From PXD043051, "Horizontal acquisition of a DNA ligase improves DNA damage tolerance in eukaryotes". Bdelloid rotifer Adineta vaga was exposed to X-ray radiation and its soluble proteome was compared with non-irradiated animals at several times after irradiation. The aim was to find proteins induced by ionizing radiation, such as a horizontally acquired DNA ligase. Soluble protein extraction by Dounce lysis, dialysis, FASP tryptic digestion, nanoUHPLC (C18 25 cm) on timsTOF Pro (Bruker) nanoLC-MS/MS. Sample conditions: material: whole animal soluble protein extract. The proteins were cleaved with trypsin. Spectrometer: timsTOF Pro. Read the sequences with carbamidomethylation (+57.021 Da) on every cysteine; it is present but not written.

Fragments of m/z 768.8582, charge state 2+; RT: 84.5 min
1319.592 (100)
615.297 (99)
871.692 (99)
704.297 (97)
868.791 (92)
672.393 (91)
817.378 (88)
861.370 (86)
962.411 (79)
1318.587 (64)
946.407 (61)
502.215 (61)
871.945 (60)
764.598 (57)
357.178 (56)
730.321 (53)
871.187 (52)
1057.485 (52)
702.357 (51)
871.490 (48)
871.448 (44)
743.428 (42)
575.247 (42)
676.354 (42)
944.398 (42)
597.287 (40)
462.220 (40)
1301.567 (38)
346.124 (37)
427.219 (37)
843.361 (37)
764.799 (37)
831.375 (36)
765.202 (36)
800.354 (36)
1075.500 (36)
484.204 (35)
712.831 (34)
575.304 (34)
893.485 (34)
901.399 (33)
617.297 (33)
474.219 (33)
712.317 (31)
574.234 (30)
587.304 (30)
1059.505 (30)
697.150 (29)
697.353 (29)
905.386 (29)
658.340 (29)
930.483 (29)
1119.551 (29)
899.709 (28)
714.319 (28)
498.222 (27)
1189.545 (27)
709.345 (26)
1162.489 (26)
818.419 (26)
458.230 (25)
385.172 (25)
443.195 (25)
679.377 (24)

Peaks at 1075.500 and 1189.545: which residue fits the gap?
Spacing 114.045 -> asparagine (N), residue mass 114.043.

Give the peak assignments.
- 1319.592: b_12+ iso1
- 615.297: b_6+
- 861.370: b_8+
- 962.411: b_9+
- 1318.587: b_12+
- 502.215: b_5+
- 357.178: int. LNE
- 730.321: b_7+
- 1057.485: b_10-H2O+
- 676.354: y_6+
- 944.398: b_9-H2O+
- 597.287: b_6-H2O+
- 462.220: y_4+
- 1301.567: b_12-NH3+
- 346.124: int. SEE
- 843.361: b_8-H2O+
- 1075.500: b_10+
- 484.204: b_5-H2O+
- 575.304: y_5+
- 474.219: a_5+
- 712.317: b_7-H2O+
- 587.304: a_6+
- 905.386: y_8-NH3+
- 658.340: y_6-H2O+
- 1189.545: b_11+

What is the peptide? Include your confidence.
GVSEELDMTLNELS
Assignment confidence: firm, 99%

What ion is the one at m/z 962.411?
m/z 962.411 is b_9+: the first 9 residues (GVSEELDMT), charge 1+.

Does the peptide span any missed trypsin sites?
No site was missed.

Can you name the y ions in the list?
y4, y5 and y6.

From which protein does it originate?
Tropomyosin (XAT740_LOCUS11219, A0A814E327, Adineta ricciae), residues 380 to 393 (other genes whose proteins hold it: 6).